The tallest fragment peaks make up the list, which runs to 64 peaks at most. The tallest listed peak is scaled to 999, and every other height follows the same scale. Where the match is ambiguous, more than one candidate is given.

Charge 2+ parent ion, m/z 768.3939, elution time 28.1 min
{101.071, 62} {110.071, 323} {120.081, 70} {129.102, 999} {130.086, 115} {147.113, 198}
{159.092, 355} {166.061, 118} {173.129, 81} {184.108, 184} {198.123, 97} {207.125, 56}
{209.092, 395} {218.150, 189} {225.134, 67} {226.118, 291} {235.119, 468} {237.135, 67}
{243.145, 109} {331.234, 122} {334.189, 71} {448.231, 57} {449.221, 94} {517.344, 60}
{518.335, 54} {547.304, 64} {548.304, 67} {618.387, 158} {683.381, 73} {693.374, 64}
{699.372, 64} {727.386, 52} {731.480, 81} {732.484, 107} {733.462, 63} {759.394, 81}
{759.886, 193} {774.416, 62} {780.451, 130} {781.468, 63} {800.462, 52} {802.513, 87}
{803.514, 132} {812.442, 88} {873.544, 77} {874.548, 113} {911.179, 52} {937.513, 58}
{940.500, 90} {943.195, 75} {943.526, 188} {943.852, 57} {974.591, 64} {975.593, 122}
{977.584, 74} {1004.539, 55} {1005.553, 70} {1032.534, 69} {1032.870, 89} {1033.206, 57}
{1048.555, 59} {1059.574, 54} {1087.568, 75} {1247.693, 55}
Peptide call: QRLVWEQFC[Propionamide]QK
Posterior probability: 0.40
Identified fragments:
mz,ion
129.102,y1-H2O
159.092,immonium W
147.113,y1
759.886,parent-NH3++
130.086,y1-NH3
449.221,y3
940.500,b7
812.442,b6
759.394,parent-H2O++
1087.568,b8
120.081,immonium F
101.071,a1
1059.574,a8

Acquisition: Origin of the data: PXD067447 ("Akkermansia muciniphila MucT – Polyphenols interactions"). Sample source (organism): Akkermansia muciniphila ATCC BAA-835. For digestion, trypsin was used. For these measurements the instrument was Orbitrap Exploris 480 and fragmentation was done by HCD.